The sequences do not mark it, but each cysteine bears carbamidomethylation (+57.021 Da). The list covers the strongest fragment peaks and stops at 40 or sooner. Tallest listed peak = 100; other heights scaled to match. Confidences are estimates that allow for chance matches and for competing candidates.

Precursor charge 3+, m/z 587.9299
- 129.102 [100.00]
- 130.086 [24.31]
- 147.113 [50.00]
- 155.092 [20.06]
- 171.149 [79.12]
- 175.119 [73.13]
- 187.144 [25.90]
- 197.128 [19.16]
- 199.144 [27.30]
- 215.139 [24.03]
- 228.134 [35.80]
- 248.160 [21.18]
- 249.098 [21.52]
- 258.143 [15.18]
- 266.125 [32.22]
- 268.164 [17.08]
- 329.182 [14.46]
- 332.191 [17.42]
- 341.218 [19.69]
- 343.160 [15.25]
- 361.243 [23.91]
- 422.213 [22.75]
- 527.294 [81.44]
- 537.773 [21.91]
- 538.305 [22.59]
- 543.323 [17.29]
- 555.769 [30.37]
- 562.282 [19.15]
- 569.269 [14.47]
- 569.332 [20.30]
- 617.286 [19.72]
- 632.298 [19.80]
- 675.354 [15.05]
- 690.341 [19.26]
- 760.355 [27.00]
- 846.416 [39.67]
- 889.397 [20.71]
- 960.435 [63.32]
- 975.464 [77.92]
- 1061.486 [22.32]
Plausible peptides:
1. FKEASTM[Oxidation]TCQAESGAK (toss-up, 60%)
2. something else (toss-up, 40%)
Observed mass: 1760.768 Da
Annotated peaks:
- 129.102 [100.00] y(1)-18
- 130.086 [24.31] y(1)-17
- 147.113 [50.00] y(1)
- 155.092 [20.06] n/a
- 171.149 [79.12] n/a
- 175.119 [73.13] n/a
- 187.144 [25.90] n/a
- 197.128 [19.16] n/a
- 199.144 [27.30] n/a
- 215.139 [24.03] n/a
- 228.134 [35.80] n/a
- 248.160 [21.18] n/a
- 249.098 [21.52] n/a
- 258.143 [15.18] y(3)-17
- 266.125 [32.22] n/a
- 268.164 [17.08] n/a
- 329.182 [14.46] n/a
- 332.191 [17.42] n/a
- 341.218 [19.69] n/a
- 343.160 [15.25] n/a
- 361.243 [23.91] n/a
- 422.213 [22.75] n/a
- 527.294 [81.44] n/a
- 537.773 [21.91] n/a
- 538.305 [22.59] n/a
- 543.323 [17.29] n/a
- 555.769 [30.37] n/a
- 562.282 [19.15] y(6)
- 569.269 [14.47] n/a
- 569.332 [20.30] n/a
- 617.286 [19.72] n/a
- 632.298 [19.80] n/a
- 675.354 [15.05] n/a
- 690.341 [19.26] y(7)
- 760.355 [27.00] n/a
- 846.416 [39.67] n/a
- 889.397 [20.71] n/a
- 960.435 [63.32] n/a
- 975.464 [77.92] n/a
- 1061.486 [22.32] n/a
Likely interfering peptide: ITAEQEEAQR, charge 2, m/z 587.79; its peaks: y(1) (175.119), b(2) (215.139), y(5) (632.298), y(6) (760.355), y(7) (889.397), y(8) (960.435), y(9) (1061.486)

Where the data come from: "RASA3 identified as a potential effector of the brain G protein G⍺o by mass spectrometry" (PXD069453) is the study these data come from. The material is from Mus musculus. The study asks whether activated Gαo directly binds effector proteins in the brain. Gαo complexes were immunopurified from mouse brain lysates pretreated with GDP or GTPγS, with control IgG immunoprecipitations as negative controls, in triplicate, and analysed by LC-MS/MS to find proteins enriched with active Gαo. The sample: material: whole brain lysate immunoprecipitate; treatment: anti-Gαo IP, GTPγS; dose: 100 µM nucleotide; extract: gel plug in-gel tryptic digest. Protein digestion was performed with trypsin. The spectra were recorded on Q Exactive Plus.